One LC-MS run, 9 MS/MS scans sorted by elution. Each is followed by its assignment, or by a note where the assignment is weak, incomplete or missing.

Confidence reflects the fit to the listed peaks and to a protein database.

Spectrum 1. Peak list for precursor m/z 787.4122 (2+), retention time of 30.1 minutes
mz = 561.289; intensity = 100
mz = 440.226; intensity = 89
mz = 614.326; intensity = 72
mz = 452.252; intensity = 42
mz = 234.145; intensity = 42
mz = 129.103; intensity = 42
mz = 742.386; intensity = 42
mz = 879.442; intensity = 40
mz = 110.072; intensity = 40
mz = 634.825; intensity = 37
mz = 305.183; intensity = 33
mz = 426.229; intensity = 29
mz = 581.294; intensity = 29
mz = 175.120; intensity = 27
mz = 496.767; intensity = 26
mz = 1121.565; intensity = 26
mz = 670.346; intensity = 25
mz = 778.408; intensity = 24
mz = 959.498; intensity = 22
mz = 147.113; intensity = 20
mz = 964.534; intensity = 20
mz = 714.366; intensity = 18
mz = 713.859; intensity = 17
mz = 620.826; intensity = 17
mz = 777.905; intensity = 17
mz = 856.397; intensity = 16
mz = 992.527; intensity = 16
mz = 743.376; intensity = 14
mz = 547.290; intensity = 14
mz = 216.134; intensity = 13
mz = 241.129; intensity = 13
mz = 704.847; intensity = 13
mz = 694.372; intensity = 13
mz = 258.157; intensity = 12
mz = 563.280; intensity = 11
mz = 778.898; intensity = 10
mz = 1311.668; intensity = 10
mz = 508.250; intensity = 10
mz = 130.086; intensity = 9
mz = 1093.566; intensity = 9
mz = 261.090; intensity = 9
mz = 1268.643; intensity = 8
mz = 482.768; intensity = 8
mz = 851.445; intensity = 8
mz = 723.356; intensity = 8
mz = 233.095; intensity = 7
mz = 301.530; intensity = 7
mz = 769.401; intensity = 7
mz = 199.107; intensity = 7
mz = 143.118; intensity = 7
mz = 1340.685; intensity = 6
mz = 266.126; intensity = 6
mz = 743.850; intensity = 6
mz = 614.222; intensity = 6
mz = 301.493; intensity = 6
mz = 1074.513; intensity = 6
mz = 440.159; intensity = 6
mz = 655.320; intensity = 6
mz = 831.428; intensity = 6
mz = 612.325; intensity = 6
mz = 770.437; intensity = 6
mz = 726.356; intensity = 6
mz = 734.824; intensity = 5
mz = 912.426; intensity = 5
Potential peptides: {"TRQLDGAHIEFASK via the M+1 peak": "almost certain"}
Cleavages seen: 10 of 13
Fragment ions:
| m/z | ion |
|---|---|
| 147.113 | y1 |
| 234.145 | y2 |
| 305.183 | y3 |
| 452.252 | y4 |
| 581.294 | y5 |
| 694.372 | y6 |
| 831.428 | y7 |
| 959.498 | y9 |
| 1074.513 | y10 |
| 258.157 | b2 |
| 614.326 | b5 |
| 742.386 | b7 |
| 879.442 | b8 |
| 440.226 | b8^2 |
| 992.527 | b9 |
| 496.767 | b9^2 |
| 1121.565 | b10 |
| 561.289 | b10^2 |
| 1268.643 | b11 |
| 634.825 | b11^2 |
| 670.346 | b12^2 |
| 713.859 | b13^2 |
| 129.103 | y1-H2O |
| 130.086 | y1-NH3 |
| 216.134 | y2-H2O |
| 563.280 | y5-H2O |
| 241.129 | b2-NH3 |
| 704.847 | b13-H2O^2 |
| 851.445 | a8 |
| 964.534 | a9 |
| 777.905 | precursor-H2O^2 |
| 778.408 | precursor-NH3^2 |
| 266.126 | internal GAH |
| 110.072 | immonium H |
| 714.366 | b13^2 isotope |

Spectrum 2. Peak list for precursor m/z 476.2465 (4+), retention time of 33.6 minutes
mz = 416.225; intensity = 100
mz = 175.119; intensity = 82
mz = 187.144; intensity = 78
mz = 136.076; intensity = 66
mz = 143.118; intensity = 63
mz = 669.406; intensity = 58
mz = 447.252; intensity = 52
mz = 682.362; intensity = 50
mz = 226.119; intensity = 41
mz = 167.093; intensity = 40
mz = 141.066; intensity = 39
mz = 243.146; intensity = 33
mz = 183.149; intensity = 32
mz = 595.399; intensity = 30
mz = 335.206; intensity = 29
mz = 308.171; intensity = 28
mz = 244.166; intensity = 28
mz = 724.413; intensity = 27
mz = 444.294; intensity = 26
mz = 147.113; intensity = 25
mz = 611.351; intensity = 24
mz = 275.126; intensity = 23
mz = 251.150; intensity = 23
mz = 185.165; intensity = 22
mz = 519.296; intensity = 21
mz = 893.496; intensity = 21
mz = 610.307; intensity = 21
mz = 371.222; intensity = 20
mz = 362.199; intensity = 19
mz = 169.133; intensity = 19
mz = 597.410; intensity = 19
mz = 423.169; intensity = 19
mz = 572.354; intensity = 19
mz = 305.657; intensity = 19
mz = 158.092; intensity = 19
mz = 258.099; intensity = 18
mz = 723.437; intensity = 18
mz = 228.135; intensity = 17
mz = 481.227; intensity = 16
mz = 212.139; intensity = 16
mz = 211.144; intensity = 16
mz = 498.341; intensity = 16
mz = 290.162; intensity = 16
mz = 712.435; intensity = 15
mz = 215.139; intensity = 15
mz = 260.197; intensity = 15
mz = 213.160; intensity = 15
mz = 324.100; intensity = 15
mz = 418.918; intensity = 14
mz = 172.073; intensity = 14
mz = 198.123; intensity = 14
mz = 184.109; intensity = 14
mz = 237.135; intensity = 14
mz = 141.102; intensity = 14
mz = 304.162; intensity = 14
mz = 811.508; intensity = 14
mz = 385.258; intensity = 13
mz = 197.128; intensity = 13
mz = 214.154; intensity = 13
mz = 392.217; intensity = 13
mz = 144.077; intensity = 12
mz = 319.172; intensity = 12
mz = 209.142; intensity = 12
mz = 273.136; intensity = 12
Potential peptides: {"TLHHYDEIGLLH[+57.0215]PSGR": "about even"}
Fragment ions:
| m/z | ion |
|---|---|
| 175.119 | y1 |
| 319.172 | y3 |
| 416.225 | y4 |
| 610.307 | y5 |
| 305.657 | y5^2 |
| 362.199 | y6^2 |
| 893.496 | y8 |
| 447.252 | y8^2 |
| 215.139 | b2 |
| 158.092 | y1-NH3 |
| 197.128 | b2-H2O |
| 187.144 | a2 |
| 136.076 | immonium Y |

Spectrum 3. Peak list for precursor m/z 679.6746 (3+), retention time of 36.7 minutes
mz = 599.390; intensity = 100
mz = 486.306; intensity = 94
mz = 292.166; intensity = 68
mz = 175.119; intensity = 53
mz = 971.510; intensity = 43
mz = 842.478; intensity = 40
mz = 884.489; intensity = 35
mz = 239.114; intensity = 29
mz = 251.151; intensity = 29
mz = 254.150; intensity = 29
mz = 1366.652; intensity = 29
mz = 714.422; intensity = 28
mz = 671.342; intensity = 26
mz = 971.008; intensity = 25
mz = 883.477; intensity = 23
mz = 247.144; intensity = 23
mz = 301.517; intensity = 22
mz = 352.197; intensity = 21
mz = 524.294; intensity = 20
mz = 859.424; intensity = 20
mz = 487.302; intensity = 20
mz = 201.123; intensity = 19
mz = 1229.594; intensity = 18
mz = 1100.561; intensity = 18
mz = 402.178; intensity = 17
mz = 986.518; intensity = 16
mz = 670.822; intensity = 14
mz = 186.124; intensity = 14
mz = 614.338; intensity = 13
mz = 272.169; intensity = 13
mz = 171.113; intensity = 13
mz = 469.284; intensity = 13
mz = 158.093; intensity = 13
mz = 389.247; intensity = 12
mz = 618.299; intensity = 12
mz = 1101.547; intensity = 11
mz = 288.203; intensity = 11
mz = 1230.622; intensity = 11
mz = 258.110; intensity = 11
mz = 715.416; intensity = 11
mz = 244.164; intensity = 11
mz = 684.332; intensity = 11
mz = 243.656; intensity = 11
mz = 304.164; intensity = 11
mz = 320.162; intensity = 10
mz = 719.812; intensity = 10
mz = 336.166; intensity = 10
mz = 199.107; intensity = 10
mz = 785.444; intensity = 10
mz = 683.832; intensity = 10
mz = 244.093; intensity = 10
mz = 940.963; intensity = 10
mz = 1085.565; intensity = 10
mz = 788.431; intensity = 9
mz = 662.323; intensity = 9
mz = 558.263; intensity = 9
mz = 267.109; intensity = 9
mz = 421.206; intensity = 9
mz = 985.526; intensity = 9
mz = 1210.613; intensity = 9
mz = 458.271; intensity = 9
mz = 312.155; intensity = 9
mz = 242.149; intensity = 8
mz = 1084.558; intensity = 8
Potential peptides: {"[+57.0215]-VYTHLHEEEGADLPTIR": "highly likely"}
Cleavages seen: 16 of 16
Fragment ions:
| m/z | ion |
|---|---|
| 175.119 | y1 |
| 288.203 | y2 |
| 389.247 | y3 |
| 486.306 | y4 |
| 243.656 | y4^2 |
| 599.390 | y5 |
| 714.422 | y6 |
| 785.444 | y7 |
| 842.478 | y8 |
| 971.510 | y9 |
| 1100.561 | y10 |
| 1229.594 | y11 |
| 1366.652 | y12 |
| 683.832 | y12^2 |
| 859.424 | y15^2 |
| 940.963 | y16^2 |
| 320.162 | b2 |
| 421.206 | b3 |
| 558.263 | b4 |
| 671.342 | b5 |
| 719.812 | b12^2 |
| 158.093 | y1-NH3 |
| 186.124 | y3-H2O^2 |
| 469.284 | y4-NH3 |
| 292.166 | a2 |
| 171.113 | internal PT-CO |
| 199.107 | internal PT |
| 239.114 | internal TH |
| 244.093 | internal GAD |
| 251.151 | internal HL |
| 258.110 | internal EGA |
| 267.109 | internal HE |
| 352.197 | internal THL |
| 402.178 | internal YTH |
| 684.332 | y12^2 isotope |

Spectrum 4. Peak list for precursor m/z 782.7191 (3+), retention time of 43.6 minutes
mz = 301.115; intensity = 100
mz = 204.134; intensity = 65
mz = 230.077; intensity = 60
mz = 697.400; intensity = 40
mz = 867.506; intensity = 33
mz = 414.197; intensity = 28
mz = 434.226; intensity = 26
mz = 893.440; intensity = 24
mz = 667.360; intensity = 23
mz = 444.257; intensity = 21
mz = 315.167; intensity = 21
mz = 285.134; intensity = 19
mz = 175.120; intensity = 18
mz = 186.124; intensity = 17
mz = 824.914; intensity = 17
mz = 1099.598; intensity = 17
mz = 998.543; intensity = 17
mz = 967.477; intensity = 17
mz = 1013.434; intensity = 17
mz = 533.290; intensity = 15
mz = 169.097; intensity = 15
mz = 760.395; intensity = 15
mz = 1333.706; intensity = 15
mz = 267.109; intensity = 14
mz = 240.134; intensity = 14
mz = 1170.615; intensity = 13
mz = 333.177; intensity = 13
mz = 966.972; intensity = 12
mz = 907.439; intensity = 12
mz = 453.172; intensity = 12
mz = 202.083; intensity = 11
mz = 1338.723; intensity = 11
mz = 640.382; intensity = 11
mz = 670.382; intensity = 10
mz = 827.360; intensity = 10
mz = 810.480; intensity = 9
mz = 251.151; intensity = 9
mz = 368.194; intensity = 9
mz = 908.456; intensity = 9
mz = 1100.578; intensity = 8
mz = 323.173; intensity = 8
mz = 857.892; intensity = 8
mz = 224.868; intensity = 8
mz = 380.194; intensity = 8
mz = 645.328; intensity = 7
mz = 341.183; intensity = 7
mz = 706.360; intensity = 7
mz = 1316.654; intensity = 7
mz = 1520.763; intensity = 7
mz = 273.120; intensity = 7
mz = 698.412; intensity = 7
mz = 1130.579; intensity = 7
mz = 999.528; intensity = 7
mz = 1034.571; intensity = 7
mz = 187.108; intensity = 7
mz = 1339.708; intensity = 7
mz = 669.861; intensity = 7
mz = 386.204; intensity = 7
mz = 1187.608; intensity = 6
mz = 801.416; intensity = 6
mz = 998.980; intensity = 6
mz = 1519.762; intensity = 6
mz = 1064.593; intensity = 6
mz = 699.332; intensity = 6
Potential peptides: {"[+57.0215]-GDALFHEGEPGDRLYVVTEGK": "more likely than not"}
Fragment ions:
| m/z | ion |
|---|---|
| 204.134 | y2 |
| 333.177 | y3 |
| 434.226 | y4 |
| 533.290 | y5 |
| 1064.593 | y9 |
| 1333.706 | y12 |
| 667.360 | y12^2 |
| 1519.762 | y14 |
| 760.395 | y14^2 |
| 824.914 | y15^2 |
| 893.440 | y16^2 |
| 966.972 | y17^2 |
| 706.360 | y19^3 |
| 230.077 | b2 |
| 301.115 | b3 |
| 414.197 | b4 |
| 827.360 | b7 |
| 1013.434 | b9 |
| 857.892 | b15^2 |
| 907.439 | b16^2 |
| 186.124 | y2-H2O |
| 187.108 | y2-NH3 |
| 315.167 | y3-H2O |
| 998.980 | b18-NH3^2 |
| 202.083 | a2 |
| 273.120 | a3 |
| 386.204 | a4 |
| 267.109 | internal HE |
| 285.134 | internal FH |
| 453.172 | internal HEGE |
| 967.477 | y17^2 isotope |
| 1520.763 | y14 isotope |

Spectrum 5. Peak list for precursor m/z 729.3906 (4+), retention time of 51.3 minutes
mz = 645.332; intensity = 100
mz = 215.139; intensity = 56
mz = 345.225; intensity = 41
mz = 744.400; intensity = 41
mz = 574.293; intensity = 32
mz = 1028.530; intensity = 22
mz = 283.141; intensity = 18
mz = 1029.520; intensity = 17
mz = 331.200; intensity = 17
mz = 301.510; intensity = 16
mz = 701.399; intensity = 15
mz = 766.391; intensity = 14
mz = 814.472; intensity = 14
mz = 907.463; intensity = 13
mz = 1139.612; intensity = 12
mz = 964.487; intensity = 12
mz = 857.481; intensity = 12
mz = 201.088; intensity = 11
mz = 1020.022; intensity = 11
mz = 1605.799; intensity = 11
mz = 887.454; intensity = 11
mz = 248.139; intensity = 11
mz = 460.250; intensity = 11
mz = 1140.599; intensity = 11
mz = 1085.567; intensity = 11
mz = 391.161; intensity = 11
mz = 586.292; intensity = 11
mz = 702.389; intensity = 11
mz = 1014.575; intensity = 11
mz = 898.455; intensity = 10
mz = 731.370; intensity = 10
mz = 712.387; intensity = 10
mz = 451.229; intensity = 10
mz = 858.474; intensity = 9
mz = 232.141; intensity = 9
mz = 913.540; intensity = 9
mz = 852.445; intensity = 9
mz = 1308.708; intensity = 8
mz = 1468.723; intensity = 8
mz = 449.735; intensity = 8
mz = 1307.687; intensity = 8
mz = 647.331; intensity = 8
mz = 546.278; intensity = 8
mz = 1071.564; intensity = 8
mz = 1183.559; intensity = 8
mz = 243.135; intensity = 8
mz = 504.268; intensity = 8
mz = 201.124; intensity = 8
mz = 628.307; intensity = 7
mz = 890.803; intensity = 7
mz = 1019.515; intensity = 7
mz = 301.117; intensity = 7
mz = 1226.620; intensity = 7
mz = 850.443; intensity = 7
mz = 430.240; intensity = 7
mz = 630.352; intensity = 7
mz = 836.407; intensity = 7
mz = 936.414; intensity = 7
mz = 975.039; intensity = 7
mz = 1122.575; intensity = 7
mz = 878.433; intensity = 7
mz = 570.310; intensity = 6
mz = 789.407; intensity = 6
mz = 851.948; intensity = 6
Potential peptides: {"EIPSRLTLDDLSQHPAPGQLVANDIGR via the M+2 peak": "almost certain"}
Cleavages seen: 13 of 26
Fragment ions:
| m/z | ion |
|---|---|
| 232.141 | y2 |
| 345.225 | y3 |
| 460.250 | y4 |
| 574.293 | y5 |
| 645.332 | y6 |
| 744.400 | y7 |
| 857.481 | y8 |
| 1139.612 | y11 |
| 570.310 | y11^2 |
| 1307.687 | y13 |
| 890.803 | y25^3 |
| 243.135 | b2 |
| 1140.599 | b10 |
| 1605.799 | b14 |
| 851.948 | b15^2 |
| 887.454 | b16^2 |
| 964.487 | b18^2 |
| 1028.530 | b19^2 |
| 628.307 | y6-NH3 |
| 1122.575 | b10-H2O |
| 1019.515 | b19-H2O^2 |
| 1020.022 | b19-NH3^2 |
| 215.139 | a2 |
| 201.124 | internal LS |
| 283.141 | internal PGQ |
| 451.229 | internal PAPGQ |
| 852.445 | b15^2 isotope |

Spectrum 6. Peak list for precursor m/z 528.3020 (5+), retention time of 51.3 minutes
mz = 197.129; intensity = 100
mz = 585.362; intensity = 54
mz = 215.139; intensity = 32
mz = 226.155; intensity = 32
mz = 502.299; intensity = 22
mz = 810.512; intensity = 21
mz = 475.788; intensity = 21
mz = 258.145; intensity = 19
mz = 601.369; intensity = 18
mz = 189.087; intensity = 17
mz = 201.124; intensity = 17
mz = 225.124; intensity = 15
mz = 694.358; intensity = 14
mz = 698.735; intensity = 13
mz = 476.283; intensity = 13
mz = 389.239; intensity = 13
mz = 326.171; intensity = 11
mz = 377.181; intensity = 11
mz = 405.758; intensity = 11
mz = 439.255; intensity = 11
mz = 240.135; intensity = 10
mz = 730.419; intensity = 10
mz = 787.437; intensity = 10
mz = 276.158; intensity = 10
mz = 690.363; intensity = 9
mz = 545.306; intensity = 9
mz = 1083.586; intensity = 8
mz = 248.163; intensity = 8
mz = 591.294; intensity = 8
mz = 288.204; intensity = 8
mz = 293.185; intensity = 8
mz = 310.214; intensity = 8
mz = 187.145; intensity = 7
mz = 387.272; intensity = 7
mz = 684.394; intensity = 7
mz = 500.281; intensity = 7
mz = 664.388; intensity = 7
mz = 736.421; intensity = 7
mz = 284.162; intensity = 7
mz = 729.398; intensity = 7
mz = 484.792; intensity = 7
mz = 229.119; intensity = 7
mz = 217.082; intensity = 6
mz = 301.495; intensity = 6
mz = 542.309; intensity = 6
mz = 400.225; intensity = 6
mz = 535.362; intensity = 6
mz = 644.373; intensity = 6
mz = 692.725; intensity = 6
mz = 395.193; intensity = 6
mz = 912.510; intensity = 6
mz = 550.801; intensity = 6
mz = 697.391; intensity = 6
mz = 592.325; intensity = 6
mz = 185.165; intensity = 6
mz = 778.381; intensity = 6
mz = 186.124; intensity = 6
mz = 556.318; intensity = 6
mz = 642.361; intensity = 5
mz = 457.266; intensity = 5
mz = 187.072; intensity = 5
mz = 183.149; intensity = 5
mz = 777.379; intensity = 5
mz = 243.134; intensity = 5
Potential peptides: {"ELTSLGLK[+57.0215]EAKDLVDGTPKPVLEK": "less likely", "ELTSLGLKEAK[+57.0215]DLVDGTPKPVLEK": "less likely"}
The peaks do not settle the modification site.
Fragment ions for the first candidate:
| m/z | ion |
|---|---|
| 276.158 | y2 |
| 389.239 | y3 |
| 585.362 | y5 |
| 293.185 | y5^2 |
| 810.512 | y7 |
| 405.758 | y7^2 |
| 484.792 | y9^2 |
| 1083.586 | y10 |
| 542.309 | y10^2 |
| 698.735 | y19^3 |
| 736.421 | y20^3 |
| 243.134 | b2 |
| 258.145 | y2-H2O |
| 475.788 | y9-H2O^2 |
| 476.283 | y9-NH3^2 |
| 697.391 | y13-NH3^2 |
| 225.124 | b2-H2O |
| 326.171 | b3-H2O |
| 215.139 | a2 |
| 310.214 | internal PVL |
| 439.255 | internal PVLE |
| 535.362 | internal PKPVL |

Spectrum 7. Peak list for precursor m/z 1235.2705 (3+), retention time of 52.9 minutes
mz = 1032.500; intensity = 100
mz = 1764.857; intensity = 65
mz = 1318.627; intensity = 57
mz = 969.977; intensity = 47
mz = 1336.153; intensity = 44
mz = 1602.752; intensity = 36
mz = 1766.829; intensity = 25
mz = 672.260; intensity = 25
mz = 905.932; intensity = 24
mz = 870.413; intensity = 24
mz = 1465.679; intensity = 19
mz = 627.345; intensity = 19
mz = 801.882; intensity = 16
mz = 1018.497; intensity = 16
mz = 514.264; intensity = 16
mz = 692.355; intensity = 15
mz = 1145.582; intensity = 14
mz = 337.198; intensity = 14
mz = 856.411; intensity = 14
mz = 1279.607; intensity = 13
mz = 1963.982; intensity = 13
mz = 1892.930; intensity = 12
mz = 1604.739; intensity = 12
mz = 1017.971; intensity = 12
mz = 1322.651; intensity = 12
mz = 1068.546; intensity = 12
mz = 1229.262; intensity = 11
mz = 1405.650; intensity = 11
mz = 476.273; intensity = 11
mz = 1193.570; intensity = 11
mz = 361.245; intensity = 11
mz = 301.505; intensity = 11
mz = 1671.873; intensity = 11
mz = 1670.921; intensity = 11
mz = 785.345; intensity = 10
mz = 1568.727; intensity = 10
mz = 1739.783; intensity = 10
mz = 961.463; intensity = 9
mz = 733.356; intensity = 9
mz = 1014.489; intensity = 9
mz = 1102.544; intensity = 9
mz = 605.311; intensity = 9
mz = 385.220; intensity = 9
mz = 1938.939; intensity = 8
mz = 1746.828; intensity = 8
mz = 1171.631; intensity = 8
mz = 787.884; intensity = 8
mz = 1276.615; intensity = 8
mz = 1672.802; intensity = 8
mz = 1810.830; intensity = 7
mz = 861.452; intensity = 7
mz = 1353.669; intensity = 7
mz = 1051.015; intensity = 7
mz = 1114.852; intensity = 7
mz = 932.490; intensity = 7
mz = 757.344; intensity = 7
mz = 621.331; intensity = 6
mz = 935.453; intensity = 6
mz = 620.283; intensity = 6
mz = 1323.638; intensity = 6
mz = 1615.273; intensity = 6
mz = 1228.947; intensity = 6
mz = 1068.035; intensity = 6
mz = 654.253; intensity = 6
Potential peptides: {"RVEELPYSQTDFHHAKPVYEMLPGWSEDITK via the M+1 peak": "almost certain"}
Cleavages seen: 21 of 30
Fragment ions:
| m/z | ion |
|---|---|
| 361.245 | y3 |
| 476.273 | y4 |
| 605.311 | y5 |
| 692.355 | y6 |
| 935.453 | y8 |
| 1032.500 | y9 |
| 1145.582 | y10 |
| 1276.615 | y11 |
| 1405.650 | y12 |
| 1568.727 | y13 |
| 1764.857 | y15 |
| 1892.930 | y16 |
| 1963.982 | y17 |
| 1051.015 | y18^2 |
| 385.220 | b3 |
| 514.264 | b4 |
| 627.345 | b5 |
| 1102.544 | b9 |
| 1318.627 | b11 |
| 1465.679 | b12 |
| 733.356 | b12^2 |
| 1602.752 | b13 |
| 801.882 | b13^2 |
| 1739.783 | b14 |
| 870.413 | b14^2 |
| 1810.830 | b15 |
| 905.932 | b15^2 |
| 1938.939 | b16 |
| 969.977 | b16^2 |
| 1018.497 | b17^2 |
| 1068.035 | b18^2 |
| 1279.607 | b21^2 |
| 1336.153 | b22^2 |
| 1014.489 | y9-H2O |
| 1746.828 | y15-H2O |
| 961.463 | b16-NH3^2 |
| 1228.947 | precursor-H2O^3 |
| 1229.262 | precursor-NH3^3 |
| 337.198 | internal HAK |
| 672.260 | internal PGWSED |

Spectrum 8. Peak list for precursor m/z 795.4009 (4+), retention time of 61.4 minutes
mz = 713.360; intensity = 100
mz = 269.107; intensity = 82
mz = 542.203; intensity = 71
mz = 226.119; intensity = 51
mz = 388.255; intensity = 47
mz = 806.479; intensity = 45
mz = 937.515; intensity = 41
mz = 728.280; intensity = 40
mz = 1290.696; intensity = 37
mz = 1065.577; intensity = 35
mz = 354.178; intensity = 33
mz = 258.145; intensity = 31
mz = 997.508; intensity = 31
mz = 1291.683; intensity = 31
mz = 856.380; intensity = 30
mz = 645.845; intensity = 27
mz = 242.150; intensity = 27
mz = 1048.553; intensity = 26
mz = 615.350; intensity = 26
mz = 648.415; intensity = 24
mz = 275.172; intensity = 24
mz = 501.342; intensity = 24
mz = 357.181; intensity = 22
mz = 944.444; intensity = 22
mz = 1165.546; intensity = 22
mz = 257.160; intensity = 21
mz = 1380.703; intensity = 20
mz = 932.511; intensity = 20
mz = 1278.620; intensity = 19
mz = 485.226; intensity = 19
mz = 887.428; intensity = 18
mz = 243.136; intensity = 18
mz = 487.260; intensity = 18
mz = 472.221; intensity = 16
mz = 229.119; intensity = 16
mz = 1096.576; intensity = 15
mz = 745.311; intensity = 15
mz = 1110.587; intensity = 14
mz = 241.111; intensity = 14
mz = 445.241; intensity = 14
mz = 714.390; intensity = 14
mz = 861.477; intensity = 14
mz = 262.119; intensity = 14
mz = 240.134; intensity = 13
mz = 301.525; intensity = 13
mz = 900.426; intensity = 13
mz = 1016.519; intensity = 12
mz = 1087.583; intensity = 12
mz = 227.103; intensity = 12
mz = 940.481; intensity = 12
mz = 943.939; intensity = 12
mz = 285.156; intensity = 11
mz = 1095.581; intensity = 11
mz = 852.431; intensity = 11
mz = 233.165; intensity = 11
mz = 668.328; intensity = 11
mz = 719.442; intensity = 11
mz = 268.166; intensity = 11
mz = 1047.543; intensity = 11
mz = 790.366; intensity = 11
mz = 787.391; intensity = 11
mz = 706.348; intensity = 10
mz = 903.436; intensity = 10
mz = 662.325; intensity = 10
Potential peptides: {"HMGTDWKIELDGKNFNPQQMSAFILQK via the M+2 peak": "highly likely", "HMGTDWKIELDGKN[+0.9840]FNPQQMSAFILQK via the M+1 peak": "less likely"}
Deamidation and a 13C precursor both add about 1 Da.
Cleavages seen: 14 of 26
Fragment ions for the first candidate:
| m/z | ion |
|---|---|
| 275.172 | y2 |
| 388.255 | y3 |
| 501.342 | y4 |
| 648.415 | y5 |
| 719.442 | y6 |
| 806.479 | y7 |
| 937.515 | y8 |
| 1065.577 | y9 |
| 1290.696 | y11 |
| 645.845 | y11^2 |
| 269.107 | b2 |
| 542.203 | b5 |
| 728.280 | b6 |
| 856.380 | b7 |
| 485.226 | b8^2 |
| 943.939 | b16^2 |
| 257.160 | y2-H2O |
| 258.145 | y2-NH3 |
| 1048.553 | y9-NH3 |
| 241.111 | a2 |
| 226.119 | internal PQ |
| 229.119 | internal LD |
| 242.150 | internal LQ |
| 243.136 | internal IE |
| 262.119 | internal NF |
| 354.178 | internal PQQ |
| 944.444 | b16^2 isotope |

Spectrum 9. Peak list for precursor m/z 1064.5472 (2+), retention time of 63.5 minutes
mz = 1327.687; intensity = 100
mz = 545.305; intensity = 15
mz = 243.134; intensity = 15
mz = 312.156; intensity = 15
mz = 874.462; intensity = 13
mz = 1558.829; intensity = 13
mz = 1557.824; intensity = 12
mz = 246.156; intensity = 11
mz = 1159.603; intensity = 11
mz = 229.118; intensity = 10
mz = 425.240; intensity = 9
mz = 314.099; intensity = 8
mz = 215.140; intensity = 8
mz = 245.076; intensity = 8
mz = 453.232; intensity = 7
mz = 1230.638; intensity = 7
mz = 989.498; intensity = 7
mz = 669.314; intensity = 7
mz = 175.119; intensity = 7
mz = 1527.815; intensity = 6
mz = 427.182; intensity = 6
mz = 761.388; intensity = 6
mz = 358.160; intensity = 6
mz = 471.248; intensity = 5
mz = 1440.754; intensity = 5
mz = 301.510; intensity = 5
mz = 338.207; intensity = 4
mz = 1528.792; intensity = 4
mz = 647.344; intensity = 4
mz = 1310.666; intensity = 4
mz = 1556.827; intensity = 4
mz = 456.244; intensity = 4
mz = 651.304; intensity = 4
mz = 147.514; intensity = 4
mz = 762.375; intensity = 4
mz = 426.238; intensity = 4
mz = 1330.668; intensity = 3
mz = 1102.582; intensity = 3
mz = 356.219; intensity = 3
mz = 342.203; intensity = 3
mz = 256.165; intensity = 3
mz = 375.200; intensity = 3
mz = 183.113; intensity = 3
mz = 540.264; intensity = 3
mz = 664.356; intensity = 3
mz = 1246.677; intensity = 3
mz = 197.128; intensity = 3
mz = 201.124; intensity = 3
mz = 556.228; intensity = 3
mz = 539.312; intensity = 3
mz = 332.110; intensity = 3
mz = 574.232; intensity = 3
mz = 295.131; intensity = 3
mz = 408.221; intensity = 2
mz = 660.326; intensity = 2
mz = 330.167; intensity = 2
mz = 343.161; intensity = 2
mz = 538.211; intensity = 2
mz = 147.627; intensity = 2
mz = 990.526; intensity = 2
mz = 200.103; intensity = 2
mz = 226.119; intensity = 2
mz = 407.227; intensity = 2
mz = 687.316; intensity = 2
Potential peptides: {"ELLDESLPAGLDITDAVEAR via the M+1 peak": "almost certain"}
Cleavages seen: 17 of 19
Fragment ions:
| m/z | ion |
|---|---|
| 175.119 | y1 |
| 246.156 | y2 |
| 375.200 | y3 |
| 545.305 | y5 |
| 660.326 | y6 |
| 761.388 | y7 |
| 874.462 | y8 |
| 989.498 | y9 |
| 1102.582 | y10 |
| 1159.603 | y11 |
| 1230.638 | y12 |
| 1327.687 | y13 |
| 664.356 | y13^2 |
| 1440.754 | y14 |
| 1527.815 | y15 |
| 243.134 | b2 |
| 356.219 | b3 |
| 471.248 | b4 |
| 687.316 | b6 |
| 1310.666 | y13-NH3 |
| 990.526 | y19-H2O^2 |
| 338.207 | b3-H2O |
| 453.232 | b4-H2O |
| 669.314 | b6-H2O |
| 215.140 | a2 |
| 183.113 | internal SL-H2O |
| 201.124 | internal SL |
| 226.119 | internal PAG |
| 229.118 | internal LD |
| 245.076 | internal DE |
| 312.156 | internal ESL-H2O |
| 314.099 | internal DES-H2O |
| 330.167 | internal ESL |
| 332.110 | internal DES |
| 342.203 | internal LLD |
| 358.160 | internal LDE |

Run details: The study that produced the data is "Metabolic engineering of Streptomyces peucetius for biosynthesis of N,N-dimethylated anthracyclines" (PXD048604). The specimen is from Streptomyces peucetius subsp. caesius. Protein digestion was performed with trypsin. Tandem mass spectra were obtained on Q Exactive HF by means of HCD fragmentation.